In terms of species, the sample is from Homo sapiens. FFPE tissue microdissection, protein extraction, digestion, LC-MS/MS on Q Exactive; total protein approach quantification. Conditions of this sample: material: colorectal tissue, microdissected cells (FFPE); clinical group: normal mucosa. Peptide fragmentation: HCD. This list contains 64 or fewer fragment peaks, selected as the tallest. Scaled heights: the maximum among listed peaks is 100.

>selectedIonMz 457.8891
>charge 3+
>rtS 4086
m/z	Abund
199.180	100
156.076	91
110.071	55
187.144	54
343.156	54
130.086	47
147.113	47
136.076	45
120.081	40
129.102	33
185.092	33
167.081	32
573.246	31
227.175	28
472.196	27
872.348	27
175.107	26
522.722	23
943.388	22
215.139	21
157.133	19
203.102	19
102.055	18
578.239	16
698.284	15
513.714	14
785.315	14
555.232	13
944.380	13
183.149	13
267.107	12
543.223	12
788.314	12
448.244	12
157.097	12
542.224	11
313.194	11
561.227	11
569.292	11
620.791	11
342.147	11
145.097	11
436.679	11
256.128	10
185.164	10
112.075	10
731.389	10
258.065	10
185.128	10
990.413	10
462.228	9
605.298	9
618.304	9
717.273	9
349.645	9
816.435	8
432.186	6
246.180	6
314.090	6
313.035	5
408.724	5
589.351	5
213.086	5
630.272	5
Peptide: ILTTASSHEFEH
Confidence: confident, 99%
Mods: none
Molecular formula: C60H90N16O21
Monoisotopic mass: 1370.6466 Da
Mass error: -0.9 ppm
Explained intensity: 56%
Bonds covered: 9 of 11
Neutral mass: 1370.645 Da
Residues whose order the peaks leave open: F10-E11
Annotated peaks: 156.076 = y1; 432.186 = y3; 561.227 = y4; 698.284 = y5; 349.645 = y5 2+; 785.315 = y6; 872.348 = y7; 436.679 = y7 2+; 943.388 = y8; 472.196 = y8 2+; 522.722 = y9 2+; 573.246 = y10 2+; 227.175 = b2; 267.107 = y2-H2O; 543.223 = y4-H2O; 513.714 = y9-H2O 2+; 620.791 = y11-H2O 2+; 199.180 = a2; 175.107 = int(TT-CO); 185.092 = int(TT-H2O); 187.144 = int(LT-CO); 203.102 = int(TT); 215.139 = int(LT); 102.055 = E immonium; 110.071 = H immonium; 120.081 = F immonium